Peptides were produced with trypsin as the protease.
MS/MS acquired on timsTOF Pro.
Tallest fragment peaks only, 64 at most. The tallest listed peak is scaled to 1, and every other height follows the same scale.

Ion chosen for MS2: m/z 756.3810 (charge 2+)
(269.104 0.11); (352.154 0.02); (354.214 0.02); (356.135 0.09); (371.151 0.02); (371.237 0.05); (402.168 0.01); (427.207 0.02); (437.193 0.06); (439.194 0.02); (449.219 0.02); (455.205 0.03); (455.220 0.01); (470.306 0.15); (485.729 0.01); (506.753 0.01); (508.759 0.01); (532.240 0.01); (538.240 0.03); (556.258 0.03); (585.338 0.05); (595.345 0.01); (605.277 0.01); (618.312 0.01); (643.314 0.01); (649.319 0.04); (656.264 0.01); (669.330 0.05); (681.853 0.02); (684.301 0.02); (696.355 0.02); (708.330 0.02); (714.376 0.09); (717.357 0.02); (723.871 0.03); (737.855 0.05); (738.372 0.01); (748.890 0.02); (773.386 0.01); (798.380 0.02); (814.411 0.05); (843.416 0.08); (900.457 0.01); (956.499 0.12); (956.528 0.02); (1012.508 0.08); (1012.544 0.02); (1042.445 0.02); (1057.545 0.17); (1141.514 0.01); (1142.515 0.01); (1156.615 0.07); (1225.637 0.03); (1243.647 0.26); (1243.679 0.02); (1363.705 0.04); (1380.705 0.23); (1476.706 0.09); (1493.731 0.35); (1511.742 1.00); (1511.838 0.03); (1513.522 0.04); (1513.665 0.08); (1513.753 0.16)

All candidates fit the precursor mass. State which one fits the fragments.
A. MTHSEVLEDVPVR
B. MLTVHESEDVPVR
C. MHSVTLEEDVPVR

C, i.e. MHSVTLEEDVPVR. Matched fragment ions of the b and y series: 9 for A, 9 for B and 18 for C.

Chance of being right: 0.99
What each peak is: b2 269.10, y3-NH3 354.21, b3 356.14, y3 371.24, a4 427.21, b4-H2O 437.19, b4 455.21, y4 470.31, b5-H2O 538.24, b5 556.26, y5 585.34, b6 669.33, y12-H2O++ 681.85, y6 714.38, b7 798.38, y7 843.42, y8 956.50, b9 1042.45, y9 1057.55, b10 1141.51, b10 iso1 1142.52, y10 1156.62, y11-H2O 1225.64, y11 1243.65, y12 1380.71, precursor 1511.74